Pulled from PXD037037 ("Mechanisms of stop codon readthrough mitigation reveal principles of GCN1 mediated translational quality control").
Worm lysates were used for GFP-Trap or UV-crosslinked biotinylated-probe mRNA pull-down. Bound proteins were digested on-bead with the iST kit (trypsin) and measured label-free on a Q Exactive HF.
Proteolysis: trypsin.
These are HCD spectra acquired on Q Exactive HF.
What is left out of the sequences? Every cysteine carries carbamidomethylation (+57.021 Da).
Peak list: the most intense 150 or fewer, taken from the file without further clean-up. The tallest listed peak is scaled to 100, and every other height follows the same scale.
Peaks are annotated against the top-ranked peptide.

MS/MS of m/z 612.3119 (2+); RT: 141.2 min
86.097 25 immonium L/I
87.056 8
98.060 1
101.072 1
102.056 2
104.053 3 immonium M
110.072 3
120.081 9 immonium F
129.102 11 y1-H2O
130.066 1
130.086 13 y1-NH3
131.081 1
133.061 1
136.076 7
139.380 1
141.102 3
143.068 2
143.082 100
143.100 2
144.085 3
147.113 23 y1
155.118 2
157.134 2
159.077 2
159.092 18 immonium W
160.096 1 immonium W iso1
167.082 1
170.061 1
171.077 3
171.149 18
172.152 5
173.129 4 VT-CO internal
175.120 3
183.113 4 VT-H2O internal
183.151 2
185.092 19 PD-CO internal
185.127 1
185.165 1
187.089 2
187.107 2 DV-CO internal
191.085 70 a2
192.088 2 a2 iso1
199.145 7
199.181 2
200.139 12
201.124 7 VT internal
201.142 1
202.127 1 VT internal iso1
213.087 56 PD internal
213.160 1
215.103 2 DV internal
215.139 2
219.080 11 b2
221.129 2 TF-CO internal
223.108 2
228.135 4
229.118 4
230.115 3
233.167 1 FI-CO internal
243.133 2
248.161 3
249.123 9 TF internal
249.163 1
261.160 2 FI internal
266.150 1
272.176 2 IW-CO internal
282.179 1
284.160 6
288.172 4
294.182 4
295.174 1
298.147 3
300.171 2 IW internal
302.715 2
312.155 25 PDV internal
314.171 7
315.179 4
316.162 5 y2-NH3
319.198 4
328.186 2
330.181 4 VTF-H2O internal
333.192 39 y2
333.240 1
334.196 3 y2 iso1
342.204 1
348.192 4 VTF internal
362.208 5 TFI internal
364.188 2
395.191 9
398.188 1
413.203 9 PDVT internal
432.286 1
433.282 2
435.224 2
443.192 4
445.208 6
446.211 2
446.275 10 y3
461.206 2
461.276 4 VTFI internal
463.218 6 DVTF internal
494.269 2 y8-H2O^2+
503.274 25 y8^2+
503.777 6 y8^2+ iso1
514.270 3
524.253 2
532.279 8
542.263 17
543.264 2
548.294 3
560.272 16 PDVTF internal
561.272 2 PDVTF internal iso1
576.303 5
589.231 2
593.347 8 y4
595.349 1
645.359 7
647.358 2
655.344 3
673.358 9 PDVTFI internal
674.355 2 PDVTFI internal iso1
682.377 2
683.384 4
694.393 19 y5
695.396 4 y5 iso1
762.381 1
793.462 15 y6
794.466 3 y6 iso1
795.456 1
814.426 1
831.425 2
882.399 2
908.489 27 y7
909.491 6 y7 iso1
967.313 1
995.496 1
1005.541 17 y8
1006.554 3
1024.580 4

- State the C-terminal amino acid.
  K, that is, lysine.

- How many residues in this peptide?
  Its length is 10 residues.

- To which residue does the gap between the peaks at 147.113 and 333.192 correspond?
  The spacing comes out at 186.079. That corresponds to tryptophan (W), residue mass 186.079.

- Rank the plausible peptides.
    SMPDVTFIWK (prob. 0.99)